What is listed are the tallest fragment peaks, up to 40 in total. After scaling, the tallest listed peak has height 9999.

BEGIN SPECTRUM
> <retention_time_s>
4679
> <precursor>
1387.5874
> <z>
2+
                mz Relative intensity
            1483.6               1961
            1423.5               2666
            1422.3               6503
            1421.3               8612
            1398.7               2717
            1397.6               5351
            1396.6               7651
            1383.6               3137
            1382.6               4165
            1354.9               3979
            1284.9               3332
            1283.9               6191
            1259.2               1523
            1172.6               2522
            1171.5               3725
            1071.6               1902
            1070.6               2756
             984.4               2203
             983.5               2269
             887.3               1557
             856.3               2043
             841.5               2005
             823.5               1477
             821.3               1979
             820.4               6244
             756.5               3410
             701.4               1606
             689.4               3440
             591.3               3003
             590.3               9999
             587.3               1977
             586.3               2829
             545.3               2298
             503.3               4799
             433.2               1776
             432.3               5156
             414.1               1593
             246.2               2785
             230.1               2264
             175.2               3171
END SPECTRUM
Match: TQSDLNNMEDDDPQTSYMVSAWAR (0.99)
PTMs: none; Molecular formula: C114H172N32O45S2; Share of listed intensity explained: 57%; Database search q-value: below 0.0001; From protein: Ran-binding protein 6 (RANBP6, O60518); Residues: 595-618; Protein's organism: Homo sapiens; Measured neutral mass: 2773.160 Da
Annotation:
175.2: y1
246.2: y2
432.3: y3
503.3: y4
590.3: y5
689.4: y6
820.4: y7
983.5: y8
1070.6: y9
1171.5: y10
1396.6: y12
756.5: y13++
230.1: b2
545.3: b5
414.1: b4-H2O
887.3: b8-NH3
433.2: y3 M+1
591.3: y5 M+1
821.3: y7 M+1
1071.6: y9 M+1
1172.6: y10 M+1
1397.6: y12 M+1

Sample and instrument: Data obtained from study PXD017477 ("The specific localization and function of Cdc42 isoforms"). The biological source of the sample is Homo sapiens. Sample conditions: strain: HEK; material: cell lysate; extract: GFP-Trap immunoprecipitation, on-bead trypsin/LysC digest; time: 2 days after transfection. Protease for the digest: trypsin. Recorded with HCD fragmentation (instrument: Orbitrap Fusion). Expect fragment mass errors of up to 0.5 m/z.